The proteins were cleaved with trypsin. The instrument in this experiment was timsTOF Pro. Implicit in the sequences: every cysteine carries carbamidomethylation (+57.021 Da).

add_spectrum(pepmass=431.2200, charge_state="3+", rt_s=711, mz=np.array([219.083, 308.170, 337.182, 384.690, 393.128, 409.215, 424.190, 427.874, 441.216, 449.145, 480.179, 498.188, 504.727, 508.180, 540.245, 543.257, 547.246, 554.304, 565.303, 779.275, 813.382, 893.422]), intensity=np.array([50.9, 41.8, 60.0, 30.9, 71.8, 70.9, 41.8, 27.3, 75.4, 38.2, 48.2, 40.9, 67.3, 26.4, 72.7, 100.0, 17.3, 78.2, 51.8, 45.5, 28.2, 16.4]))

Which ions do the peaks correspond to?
{"y4": 554.304, "y3": 441.216, "y9^2+": 540.245, "y8^2+": 504.727, "y5-H2O^2+": 337.182, "y3-NH3": 424.190, "y7": 893.422}

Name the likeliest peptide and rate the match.
- VLADDSHLHER	99%

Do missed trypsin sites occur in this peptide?
No, none.

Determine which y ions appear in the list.
y3, y4, y7, y8 and y9.

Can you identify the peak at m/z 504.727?
The signal at m/z 504.727 is annotated y8^2+: the last 8 residues (DDSHLHER), charge 2+.